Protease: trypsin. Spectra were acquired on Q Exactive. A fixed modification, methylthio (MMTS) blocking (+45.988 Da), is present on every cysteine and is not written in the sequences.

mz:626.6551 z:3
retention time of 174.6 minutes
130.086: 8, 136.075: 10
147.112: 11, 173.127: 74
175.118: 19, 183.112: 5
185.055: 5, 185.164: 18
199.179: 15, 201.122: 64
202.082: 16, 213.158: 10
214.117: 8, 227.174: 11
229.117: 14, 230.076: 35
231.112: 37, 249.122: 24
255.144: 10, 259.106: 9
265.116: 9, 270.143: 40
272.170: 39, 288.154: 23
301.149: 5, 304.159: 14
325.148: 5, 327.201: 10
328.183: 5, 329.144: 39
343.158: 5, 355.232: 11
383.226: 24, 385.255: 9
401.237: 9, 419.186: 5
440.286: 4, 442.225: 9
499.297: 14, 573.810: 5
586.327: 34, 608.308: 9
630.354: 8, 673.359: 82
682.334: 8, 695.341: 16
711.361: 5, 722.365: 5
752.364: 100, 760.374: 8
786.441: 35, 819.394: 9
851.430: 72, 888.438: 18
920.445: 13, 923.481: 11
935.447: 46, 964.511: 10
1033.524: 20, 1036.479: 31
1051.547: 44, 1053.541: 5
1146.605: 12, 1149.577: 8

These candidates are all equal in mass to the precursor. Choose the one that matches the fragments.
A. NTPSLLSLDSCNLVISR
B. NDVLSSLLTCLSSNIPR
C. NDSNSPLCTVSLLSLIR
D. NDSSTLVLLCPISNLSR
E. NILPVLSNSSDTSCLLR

B, i.e. NDVLSSLLTCLSSNIPR. How many b and y ions does each candidate match? 1 for A, 13 for B, 2 for C, 4 for D and 1 for E.

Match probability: 99%
Fragment ions:
* 673.359 = y6
* 935.447 = y8
* 270.143 = internal LSS-H2O
* 329.144 = b3
* 272.170 = y2
* 786.441 = y7
* 230.076 = b2
* 586.327 = y5
* 1036.479 = y9
* 288.154 = internal LSS
* 175.118 = y1
* 202.082 = a2
* 499.297 = y4
* 255.144 = y2-NH3
* 401.237 = internal LSSL
* 385.255 = y3
* 442.225 = b4
* 1149.577 = y10
* 301.149 = a3
* 711.361 = b7-H2O
* 328.183 = internal DVL